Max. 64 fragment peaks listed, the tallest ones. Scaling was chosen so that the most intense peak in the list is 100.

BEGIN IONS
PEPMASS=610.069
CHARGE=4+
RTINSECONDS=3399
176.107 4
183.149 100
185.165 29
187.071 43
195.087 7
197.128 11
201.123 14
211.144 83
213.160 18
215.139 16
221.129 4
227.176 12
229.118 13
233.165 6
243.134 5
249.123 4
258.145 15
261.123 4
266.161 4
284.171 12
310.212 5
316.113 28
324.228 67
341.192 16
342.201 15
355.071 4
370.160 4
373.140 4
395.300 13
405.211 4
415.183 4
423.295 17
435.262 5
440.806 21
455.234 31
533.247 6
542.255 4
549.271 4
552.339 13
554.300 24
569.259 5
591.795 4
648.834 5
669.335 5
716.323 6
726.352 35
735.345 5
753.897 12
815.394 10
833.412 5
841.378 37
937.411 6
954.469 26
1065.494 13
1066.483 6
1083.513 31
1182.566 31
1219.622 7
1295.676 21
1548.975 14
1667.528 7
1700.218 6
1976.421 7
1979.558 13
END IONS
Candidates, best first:
#1 GEELFTGVVPILVELDGDVNGHK | very high
Formula: C109H173N27O36 | Theoretical neutral mass: 2436.2537 Da | Bonds covered: 14 of 22 | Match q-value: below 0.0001 | Protein match: Green fluorescent protein (GFP, P42212) | Organism: Aequorea victoria | Order not fixed by the main ion series: G1-E2, L4-V8, V9-I11, H22-K23
Peak annotations:
| m/z | ion |
|---|---|
| 324.228 | internal PIL |
| 187.071 | b2 |
| 841.378 | y8 |
| 726.352 | y7 |
| 1083.513 | y10 |
| 1182.566 | y11 |
| 455.234 | y4 |
| 316.113 | b3 |
| 954.469 | y9 |
| 554.300 | y5 |
| 1295.676 | y12 |
| 423.295 | internal VPIL |
| 341.192 | y3 |
| 258.145 | internal TGV |
| 342.201 | internal LVE |
| 1065.494 | y10-H2O |
| 552.339 | internal PILVE |
| 284.171 | y2 |
| 815.394 | b8-H2O |
| 716.323 | b7-H2O |
| 1066.483 | y10-NH3 |
| 533.247 | y10-H2O²⁺ |
| 310.212 | internal VPI |
| 669.335 | y6 |
| 833.412 | b8 |
| 266.161 | y2-H2O |
| 591.795 | y11²⁺ |
| 415.183 | internal ELDG |
| 405.211 | internal FTGV |
| 542.255 | y10²⁺ |

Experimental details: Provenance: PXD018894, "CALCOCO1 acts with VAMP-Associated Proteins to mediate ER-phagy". This sample is of Homo sapiens origin. The sample was digested using trypsin. MS2 spectra: HCD, acquired on Q Exactive.